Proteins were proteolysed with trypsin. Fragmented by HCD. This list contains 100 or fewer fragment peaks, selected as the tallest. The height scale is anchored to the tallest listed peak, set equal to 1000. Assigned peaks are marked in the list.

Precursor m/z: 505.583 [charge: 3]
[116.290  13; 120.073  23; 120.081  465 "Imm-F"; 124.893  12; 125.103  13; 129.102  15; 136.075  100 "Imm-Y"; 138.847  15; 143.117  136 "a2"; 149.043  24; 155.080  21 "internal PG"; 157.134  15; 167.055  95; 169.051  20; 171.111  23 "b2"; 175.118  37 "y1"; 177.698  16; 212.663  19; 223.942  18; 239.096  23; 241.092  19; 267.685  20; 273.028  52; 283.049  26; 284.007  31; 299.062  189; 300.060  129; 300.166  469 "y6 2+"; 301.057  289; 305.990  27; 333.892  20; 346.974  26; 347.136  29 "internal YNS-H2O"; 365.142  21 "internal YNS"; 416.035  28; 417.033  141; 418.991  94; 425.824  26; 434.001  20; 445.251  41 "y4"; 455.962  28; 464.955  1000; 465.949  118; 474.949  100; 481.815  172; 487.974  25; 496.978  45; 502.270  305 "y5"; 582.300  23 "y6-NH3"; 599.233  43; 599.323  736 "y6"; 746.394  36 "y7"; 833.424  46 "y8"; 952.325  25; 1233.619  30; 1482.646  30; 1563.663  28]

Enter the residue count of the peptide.
14 residues long.

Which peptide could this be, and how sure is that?
AVYNSFSFPGQAAR, confident, 99%